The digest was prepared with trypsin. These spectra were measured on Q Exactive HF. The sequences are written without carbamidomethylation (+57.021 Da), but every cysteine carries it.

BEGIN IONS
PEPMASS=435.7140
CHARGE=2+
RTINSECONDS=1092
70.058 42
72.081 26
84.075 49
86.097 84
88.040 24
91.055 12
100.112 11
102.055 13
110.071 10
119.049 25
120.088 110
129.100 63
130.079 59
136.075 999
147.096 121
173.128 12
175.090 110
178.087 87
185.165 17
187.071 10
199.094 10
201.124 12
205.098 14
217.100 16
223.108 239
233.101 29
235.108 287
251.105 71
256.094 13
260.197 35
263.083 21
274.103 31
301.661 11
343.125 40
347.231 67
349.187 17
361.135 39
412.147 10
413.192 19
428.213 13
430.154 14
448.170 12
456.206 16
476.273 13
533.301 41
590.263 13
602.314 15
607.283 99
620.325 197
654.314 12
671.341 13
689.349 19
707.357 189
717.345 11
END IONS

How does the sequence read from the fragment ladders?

With m/z 435.7140 and charge 2+, the precursor has a neutral mass of 869.413 Da.

Reading the y ions from the C-terminus, with water plus a proton (19.018) as the start:
y2 260.197: +241.179 = tentatively K + L/I, order unknown
y3 347.231: +87.034 = S
y4 476.273: +129.042 = E
y5 533.301: +57.028 = G
y6 620.325: +87.024 = S
y7 707.357: +87.032 = S
Subtract the last y ion from the whole peptide (MH+): 163.06 = Y

Result: YSSGES[241.179 Da], incomplete where a mass is shown.

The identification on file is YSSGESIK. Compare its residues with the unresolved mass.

- IK: calculated 241.179, observed 241.179
The peptide's calculated mass is 869.413 Da.

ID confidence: secure, 99%
Annotated peaks: 86.10 (immonium L/I), 102.06 (immonium E), 136.08 (immonium Y), 173.13 (int. SI-CO), 187.07 (int. GE), 201.12 (int. SI), 223.11 (a2), 251.11 (b2), 256.09 (int. SGE-H2O), 260.20 (y2), 274.10 (int. SGE), 301.66 (y6-H2O^2+), 347.23 (y3), 361.14 (int. SSGE), 476.27 (y4), 533.30 (y5), 602.31 (y6-H2O), 620.33 (y6), 689.35 (y7-H2O), 707.36 (y7)